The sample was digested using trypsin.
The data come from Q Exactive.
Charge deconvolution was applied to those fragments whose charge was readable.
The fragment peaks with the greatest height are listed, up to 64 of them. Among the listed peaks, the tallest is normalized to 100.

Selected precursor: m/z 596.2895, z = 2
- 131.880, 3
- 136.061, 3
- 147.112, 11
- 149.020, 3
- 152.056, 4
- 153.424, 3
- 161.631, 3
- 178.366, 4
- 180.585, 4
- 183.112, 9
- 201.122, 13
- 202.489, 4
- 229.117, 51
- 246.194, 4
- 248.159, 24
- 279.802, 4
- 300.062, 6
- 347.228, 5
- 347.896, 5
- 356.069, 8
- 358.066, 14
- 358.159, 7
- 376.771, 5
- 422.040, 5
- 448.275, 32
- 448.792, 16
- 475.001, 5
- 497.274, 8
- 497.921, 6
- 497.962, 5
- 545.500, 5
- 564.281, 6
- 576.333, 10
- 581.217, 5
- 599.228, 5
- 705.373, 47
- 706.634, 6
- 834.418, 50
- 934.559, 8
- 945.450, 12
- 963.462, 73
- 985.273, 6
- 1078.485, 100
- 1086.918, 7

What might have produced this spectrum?
1) LDEEEQTVTK: 0.99

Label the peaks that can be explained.
147.112 y1
248.159 y2
347.228 y3
448.275 y4
576.333 y5
705.373 y6
834.418 y7
963.462 y8
1078.485 y9
229.117 b2
358.159 b3
945.450 y8-H2O
201.122 a2